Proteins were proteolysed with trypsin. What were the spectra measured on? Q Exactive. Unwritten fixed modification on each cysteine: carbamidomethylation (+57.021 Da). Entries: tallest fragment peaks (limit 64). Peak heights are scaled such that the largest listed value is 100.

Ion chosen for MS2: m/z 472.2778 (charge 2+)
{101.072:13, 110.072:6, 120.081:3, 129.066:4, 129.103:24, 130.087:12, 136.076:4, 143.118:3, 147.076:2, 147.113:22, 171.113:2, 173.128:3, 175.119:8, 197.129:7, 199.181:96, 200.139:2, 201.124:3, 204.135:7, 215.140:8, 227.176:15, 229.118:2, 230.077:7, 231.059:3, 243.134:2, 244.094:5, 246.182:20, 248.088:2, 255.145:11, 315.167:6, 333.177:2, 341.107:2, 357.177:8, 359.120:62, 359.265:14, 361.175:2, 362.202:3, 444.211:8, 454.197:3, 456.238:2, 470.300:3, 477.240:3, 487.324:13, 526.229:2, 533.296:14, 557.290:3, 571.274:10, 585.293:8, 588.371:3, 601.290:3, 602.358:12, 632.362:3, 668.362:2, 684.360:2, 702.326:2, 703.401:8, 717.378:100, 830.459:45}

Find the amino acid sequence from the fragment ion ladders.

Taking the precursor at m/z 472.2778 with its charge of 2+, we get a neutral mass of 942.541 Da.

Beginning at water plus a proton (19.018), read the y ions from the C-terminus:
y1 147.113: +128.095 = K
y2 246.182: +99.069 = V
y3 359.265: +113.083 = L/I
y4 487.324: +128.059 = Q
y5 602.358: +115.034 = D
y6 717.378: +115.020 = D
y7 830.459: +113.081 = L/I
Final y -> MH+: 113.09 = L/I

b ions read from the N-terminal end; the starting point is a proton (1.007):
b2 227.176: +226.169 = a gap consistent with L/I + L/I
b? 585.293: +358.117 = a stretch of undetermined residues
The last b ion falls 340.24 short of MH+ minus water, which corresponds to a stretch of undetermined residues

Peptide: IIDDQLVK | calculated mass: 942.539 Da. The steps do not tell L from I, so the letters chosen there are not shown by the ladders.

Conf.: 0.99
Identified fragments: 717.378 y6; 199.181 a2; 359.120 internal DDQ; 830.459 y7; 129.103 y1-H2O; 147.113 y1; 246.182 y2; 227.176 b2; 359.265 y3; 101.072 immonium Q; 487.324 y4; 602.358 y5; 130.087 y1-NH3; 357.177 internal DQL; 585.293 b5; 244.094 internal DQ; 557.290 a5; 470.300 y4-NH3; 231.059 internal DD; 201.124 internal ID-CO; 229.118 internal ID
Likely also present: ELAVSIEGK (2+, m/z 473.27): 204.135 y2; 243.134 b2; 333.177 y3; 533.296 y5; 632.362 y6; 703.401 y7